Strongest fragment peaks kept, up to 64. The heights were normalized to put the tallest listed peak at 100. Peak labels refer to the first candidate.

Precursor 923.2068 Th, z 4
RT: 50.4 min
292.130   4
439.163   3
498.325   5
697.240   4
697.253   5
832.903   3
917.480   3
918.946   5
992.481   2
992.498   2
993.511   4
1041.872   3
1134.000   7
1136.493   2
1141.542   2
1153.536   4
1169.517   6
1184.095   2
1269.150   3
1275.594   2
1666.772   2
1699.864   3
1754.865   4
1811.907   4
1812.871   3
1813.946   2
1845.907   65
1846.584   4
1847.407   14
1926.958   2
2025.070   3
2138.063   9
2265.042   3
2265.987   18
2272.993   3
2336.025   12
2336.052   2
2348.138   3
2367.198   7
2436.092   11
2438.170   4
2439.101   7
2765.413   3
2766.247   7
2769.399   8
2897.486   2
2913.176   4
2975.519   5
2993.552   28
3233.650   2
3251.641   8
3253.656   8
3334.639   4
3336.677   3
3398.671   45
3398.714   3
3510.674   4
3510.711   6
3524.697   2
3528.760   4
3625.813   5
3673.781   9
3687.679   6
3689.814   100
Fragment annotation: 1926.958 -> y16+, 2138.063 -> y18+ +NP, 2367.198 -> y20+ +TQ, 1184.095 -> y20++, 2438.170 -> y21+ +A, 1269.150 -> y22++ +V, 2993.552 -> y26+, 3251.641 -> y28+ +EE, 3398.671 -> y29+ +M[Oxidation], 1699.864 -> y29++, 292.130 -> b2+ +YQ, 439.163 -> b3+ +M[Oxidation], 697.253 -> b5+ +EE, 1153.536 -> b9+, 1666.772 -> b14+, 2975.519 -> y26-H2O+, 3233.650 -> y28-H2O+, 1754.865 -> y30-H2O++, 1136.493 -> b9-NH3+, 3336.677 -> b29-CH4SO+, 918.946 -> p-NH3++++, 3689.814 -> p+
Match: YQM[Oxidation]EEPFLVVATQNPIEHEGTYRLPEAQLDR, 0.90
Modifications: oxidation on M3
Precursor error: +4.0 ppm
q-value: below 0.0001
Observed mass: 3688.798 Da

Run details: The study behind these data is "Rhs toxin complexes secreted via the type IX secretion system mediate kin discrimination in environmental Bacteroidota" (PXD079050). The sample derives from Chryseobacterium nematophagum. Sample conditions: material: culture supernatant (secreted proteins); time: overnight culture; extract: TCA precipitation. Proteolytic enzyme: trypsin. Run on timsTOF HT.